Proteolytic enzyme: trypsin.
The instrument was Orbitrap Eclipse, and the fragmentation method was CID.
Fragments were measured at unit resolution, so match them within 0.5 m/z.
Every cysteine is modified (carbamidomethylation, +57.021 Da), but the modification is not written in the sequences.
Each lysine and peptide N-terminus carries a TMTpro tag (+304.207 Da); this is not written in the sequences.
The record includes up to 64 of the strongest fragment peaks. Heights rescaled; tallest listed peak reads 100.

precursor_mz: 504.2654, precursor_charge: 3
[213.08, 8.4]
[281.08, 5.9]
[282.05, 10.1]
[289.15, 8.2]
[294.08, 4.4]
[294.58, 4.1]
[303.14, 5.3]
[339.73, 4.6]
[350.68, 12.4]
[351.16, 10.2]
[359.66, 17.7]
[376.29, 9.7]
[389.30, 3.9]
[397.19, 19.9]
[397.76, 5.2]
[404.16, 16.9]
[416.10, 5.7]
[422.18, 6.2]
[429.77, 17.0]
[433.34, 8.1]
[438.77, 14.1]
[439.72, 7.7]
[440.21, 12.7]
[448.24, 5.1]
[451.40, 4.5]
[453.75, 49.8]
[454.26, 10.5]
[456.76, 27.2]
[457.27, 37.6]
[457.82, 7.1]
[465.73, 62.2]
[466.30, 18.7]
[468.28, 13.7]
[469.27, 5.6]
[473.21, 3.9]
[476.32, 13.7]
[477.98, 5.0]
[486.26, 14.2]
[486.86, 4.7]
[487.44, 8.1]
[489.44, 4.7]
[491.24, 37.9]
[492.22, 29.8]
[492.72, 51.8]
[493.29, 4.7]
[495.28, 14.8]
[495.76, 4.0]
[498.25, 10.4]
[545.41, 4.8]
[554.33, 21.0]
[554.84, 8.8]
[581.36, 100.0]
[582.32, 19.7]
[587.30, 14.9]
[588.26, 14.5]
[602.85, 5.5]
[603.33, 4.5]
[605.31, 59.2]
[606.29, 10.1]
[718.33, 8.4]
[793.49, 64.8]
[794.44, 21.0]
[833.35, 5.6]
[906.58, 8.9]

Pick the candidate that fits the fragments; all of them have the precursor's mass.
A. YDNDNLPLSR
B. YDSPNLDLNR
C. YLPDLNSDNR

It's C: YLPDLNSDNR. The number of matched b and y ions is 2 for A, 2 for B and 13 for C.

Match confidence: 0.99
Fragment ions:
581.36,b2
793.49,b4
465.73,y8++
605.31,y5
453.75,b5++
491.24,y4
456.76,y8-H2O++
794.44,b4 isotope
554.33,b7++
582.32,b2 isotope
359.66,y6++
404.16,y3
587.30,y5-H2O
468.28,b1
440.21,a1
350.68,y6-H2O++
498.25,prec-H2O+++
606.29,y5 isotope
906.58,b5
718.33,y6
289.15,y2
469.27,b1 isotope
833.35,y7
602.85,b8-H2O++
303.14,y5++
545.41,b7-H2O++
473.21,y4-H2O